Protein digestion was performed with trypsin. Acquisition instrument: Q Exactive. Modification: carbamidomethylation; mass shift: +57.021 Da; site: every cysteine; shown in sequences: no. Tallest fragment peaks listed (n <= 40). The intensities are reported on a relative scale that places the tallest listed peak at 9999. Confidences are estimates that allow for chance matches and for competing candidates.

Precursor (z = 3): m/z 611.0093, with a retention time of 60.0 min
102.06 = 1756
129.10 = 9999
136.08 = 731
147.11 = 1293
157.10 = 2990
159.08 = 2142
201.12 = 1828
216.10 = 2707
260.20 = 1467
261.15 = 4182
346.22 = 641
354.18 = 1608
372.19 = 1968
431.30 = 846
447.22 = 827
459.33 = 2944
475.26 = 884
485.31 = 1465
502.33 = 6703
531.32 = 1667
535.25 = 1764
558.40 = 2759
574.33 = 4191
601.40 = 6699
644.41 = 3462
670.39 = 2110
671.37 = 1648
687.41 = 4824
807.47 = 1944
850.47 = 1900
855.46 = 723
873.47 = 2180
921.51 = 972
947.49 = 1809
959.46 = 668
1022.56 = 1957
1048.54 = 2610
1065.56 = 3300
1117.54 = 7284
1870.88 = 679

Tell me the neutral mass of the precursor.
Multiplying (m/z − 1.00728) by 3 gives a neutral mass of 1830.006 Da.

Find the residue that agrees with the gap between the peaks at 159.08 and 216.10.
Subtraction gives 57.02, which matches the residue mass of glycine (G) (57.02).

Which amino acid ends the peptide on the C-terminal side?
Lysine (K).

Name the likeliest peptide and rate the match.
1. SAGVKVETTEDLVAK[Carbamyl]LK | 90%

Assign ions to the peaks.
y1-H2O	129.10
b11	1117.54
y4	502.33
y5	601.40
b3	216.10
b9	873.47
b2	159.08
imm(E)	102.06
b7	671.37
y2	260.20
y4-NH3	485.31
y1	147.11
y3	431.30
b9-H2O	855.46

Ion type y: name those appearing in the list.
y1, y2, y3, y4 and y5.

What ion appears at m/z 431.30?
Assignment for m/z 431.30: y3, i.e. the last 3 residues (KLK), charge 1+.

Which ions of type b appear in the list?
b2, b3, b7, b9 and b11.